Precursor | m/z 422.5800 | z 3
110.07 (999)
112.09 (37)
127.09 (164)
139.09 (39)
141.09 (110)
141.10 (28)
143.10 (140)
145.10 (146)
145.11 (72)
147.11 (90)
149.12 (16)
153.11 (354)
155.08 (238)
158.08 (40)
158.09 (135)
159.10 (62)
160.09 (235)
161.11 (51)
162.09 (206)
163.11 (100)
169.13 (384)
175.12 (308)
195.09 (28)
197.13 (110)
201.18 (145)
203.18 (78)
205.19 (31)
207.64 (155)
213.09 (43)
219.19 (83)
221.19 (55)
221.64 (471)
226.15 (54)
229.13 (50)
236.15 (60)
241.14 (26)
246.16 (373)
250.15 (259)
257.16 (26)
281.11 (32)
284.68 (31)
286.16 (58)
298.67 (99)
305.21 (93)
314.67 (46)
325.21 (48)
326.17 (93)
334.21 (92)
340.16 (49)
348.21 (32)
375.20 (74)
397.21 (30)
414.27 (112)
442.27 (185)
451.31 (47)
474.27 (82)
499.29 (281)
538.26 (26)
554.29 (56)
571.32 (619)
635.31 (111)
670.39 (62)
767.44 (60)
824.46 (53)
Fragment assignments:
| m/z | ion |
|---|---|
| 175.12 | y1 +R |
| 246.16 | y2 +A |
| 375.20 | y3 +E |
| 474.27 | y4 +V |
| 571.32 | y5 +P |
| 286.16 | y5^2 |
| 670.39 | y6 +V |
| 767.44 | y7 +P |
| 824.46 | y8 +G |
| 442.27 | b1 +[iTRAQ8plex]-H |
| 221.64 | b1^2 |
| 499.29 | b2 +G |
| 250.15 | b2^2 |
| 298.67 | b3^2 +P |
| 348.21 | b4^2 +V |
| 158.09 | y1-NH3 |
| 229.13 | y2-NH3 |
| 554.29 | y5-NH3 |
| 241.14 | b2-H2O^2 |
| 414.27 | a1 |
| 127.09 | int. GP-CO |
| 155.08 | int. GP |
| 169.13 | int. PV-CO |
| 197.13 | int. PV |
| 326.17 | int. PVE |
| 397.21 | int. PVEA |
| 110.07 | immonium H |
| 112.09 | immonium R-NH3 |
| 305.21 | tag ion |
Ranked matches:
#1 [iTRAQ8plex]-HGPVPVEAR (confidence 99%)
Elemental formula: C49[13C]7H92N17[15N]O15
Precursor mass error: -1.0 ppm
Intensity explained: 65%
Protein's organism: Homo sapiens
Order not shown by the fragments: none

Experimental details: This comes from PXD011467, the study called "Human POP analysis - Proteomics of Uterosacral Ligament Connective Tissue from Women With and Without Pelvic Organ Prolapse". This sample is of Homo sapiens origin. Conditions of this sample: material: uterosacral ligament connective tissue. The digestion used trypsin. Data were collected on Q Exactive.